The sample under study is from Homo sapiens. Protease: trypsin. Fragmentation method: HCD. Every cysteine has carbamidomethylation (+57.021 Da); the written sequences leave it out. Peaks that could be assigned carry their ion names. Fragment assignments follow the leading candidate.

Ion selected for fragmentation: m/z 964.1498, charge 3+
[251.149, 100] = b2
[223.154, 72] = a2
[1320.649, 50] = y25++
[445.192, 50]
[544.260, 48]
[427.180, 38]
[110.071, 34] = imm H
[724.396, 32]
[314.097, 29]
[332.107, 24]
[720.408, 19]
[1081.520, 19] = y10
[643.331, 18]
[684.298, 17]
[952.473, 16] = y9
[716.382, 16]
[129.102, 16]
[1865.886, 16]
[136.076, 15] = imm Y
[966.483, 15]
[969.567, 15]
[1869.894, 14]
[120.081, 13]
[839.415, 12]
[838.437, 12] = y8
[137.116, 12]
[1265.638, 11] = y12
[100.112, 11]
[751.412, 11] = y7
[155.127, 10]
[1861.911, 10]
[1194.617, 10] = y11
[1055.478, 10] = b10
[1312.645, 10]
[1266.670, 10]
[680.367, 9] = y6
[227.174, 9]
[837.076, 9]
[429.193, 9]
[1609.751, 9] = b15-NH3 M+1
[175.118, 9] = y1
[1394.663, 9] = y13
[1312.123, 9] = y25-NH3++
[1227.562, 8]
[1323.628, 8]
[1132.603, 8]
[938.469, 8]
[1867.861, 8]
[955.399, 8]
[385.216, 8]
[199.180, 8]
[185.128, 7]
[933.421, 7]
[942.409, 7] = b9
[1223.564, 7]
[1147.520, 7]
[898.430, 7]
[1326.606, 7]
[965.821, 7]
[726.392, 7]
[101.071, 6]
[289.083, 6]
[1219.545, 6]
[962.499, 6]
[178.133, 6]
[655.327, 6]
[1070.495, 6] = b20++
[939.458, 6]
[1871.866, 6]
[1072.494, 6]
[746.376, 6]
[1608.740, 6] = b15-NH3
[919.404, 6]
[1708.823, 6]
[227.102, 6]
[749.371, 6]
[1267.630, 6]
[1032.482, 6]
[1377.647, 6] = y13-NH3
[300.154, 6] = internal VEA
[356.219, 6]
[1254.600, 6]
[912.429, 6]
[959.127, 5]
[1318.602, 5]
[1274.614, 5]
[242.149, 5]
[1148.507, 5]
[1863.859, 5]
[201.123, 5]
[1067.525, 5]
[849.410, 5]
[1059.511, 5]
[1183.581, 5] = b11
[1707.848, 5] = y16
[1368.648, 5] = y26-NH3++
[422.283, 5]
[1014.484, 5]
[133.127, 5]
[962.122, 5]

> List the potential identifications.
HLPSSDSMSLKVDVEALENSAGATYIR (prob. 0.99)

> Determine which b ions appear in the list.
b2, b9, b10, b11 and b20.

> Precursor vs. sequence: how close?
From the calculated m/z, 964.1466, an error of +3.4 ppm follows.